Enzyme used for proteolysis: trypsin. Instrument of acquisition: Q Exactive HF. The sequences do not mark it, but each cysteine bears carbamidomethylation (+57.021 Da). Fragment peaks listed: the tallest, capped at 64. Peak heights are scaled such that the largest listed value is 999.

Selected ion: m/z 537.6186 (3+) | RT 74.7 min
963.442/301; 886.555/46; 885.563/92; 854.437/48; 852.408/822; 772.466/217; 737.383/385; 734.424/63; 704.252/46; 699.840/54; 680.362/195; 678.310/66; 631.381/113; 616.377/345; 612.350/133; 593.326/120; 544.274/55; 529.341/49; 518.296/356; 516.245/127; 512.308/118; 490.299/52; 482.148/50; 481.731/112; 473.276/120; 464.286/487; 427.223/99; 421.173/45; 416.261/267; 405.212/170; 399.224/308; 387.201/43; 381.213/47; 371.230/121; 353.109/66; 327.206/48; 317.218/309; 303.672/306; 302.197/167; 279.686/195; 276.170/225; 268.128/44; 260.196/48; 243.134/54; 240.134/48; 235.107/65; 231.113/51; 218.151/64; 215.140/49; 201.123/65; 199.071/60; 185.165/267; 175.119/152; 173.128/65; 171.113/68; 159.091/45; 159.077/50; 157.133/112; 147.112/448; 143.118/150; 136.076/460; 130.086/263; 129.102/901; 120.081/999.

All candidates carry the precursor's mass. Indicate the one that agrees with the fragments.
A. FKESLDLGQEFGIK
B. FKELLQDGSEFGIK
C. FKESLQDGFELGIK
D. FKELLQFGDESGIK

The answer is FKELLQDGSEFGIK, option B.

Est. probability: 99%
Matched peaks:
120.08,imm(F)
129.10,y_1-H2O+
130.09,y_1-NH3+
143.12,internal GI-CO
147.11,y_1+
171.11,internal GI
215.14,internal EL-CO
243.13,internal EL
260.20,y_2+
276.17,b_2+
317.22,y_3+
371.23,internal KEL
387.20,b_3-H2O+
405.21,b_3+
421.17,internal GSEF
464.29,y_4+
481.73,y_9-H2O++
490.30,a_4+
518.30,b_4+
593.33,y_5+
631.38,b_5+
680.36,y_6+
737.38,y_7+
852.41,y_8+
963.44,y_9-NH3+